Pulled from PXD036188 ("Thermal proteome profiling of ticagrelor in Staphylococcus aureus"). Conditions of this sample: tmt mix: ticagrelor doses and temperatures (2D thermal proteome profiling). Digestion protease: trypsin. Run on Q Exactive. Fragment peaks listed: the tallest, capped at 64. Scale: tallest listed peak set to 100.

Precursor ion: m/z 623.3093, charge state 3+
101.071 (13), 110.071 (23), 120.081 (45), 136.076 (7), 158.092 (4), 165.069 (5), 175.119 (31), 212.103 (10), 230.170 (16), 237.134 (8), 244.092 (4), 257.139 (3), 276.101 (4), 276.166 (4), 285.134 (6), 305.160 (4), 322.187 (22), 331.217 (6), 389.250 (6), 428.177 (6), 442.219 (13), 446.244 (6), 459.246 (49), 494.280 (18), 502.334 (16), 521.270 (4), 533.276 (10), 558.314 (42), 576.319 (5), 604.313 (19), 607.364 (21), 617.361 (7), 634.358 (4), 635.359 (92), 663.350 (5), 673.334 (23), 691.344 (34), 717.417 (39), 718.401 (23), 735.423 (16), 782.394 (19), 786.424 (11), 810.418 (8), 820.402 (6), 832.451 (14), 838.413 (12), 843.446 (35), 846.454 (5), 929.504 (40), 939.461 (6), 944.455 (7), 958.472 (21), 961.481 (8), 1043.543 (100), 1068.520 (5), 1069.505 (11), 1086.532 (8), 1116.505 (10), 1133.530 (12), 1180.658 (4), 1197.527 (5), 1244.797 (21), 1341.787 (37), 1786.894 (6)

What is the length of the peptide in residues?
The peptide has 13 residues.

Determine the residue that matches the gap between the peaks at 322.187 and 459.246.
Observed 137.059, residue mass 137.059, matched to histidine (H).

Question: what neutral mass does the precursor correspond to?
The value is 1866.906 Da, the product of (m/z − 1.00728) and 3.

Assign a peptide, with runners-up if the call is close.
(tmt)-EYIM(ox)QDGDIVHFR, almost certain

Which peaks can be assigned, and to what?
- Imm-Q, 101.071
- Imm-H, 110.071
- Imm-F, 120.081
- Imm-Y, 136.076
- y(1)-NH3, 158.092
- y(1), 175.119
- cleaved tag, 230.170
- int VH, 237.134
- int QD, 244.092
- int HF-CO, 257.139
- int M(ox)Q, 276.101
- int HF, 285.134
- y(2)-NH3, 305.160
- y(2), 322.187
- a(1), 331.217
- y(3)-NH3, 442.219
- y(3), 459.246
- a(2), 494.280
- y(4), 558.314
- a(3), 607.364
- b(3), 635.359
- b(4)-CH4SO, 718.401
- b(4), 782.394
- y(6), 786.424
- y(7), 843.446
- b(5)-CH4SO, 846.454
- y(8), 958.472
- b(6)-CH4SO, 961.481
- y(9)-H2O, 1068.520
- y(9)-NH3, 1069.505
- y(9), 1086.532
- b(8)-CH4SO, 1133.530
- b(8), 1197.527

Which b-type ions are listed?
b3, b4 and b8.

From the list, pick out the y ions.
y1, y2, y3, y4, y6, y7, y8 and y9.

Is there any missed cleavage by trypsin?
The peptide contains none.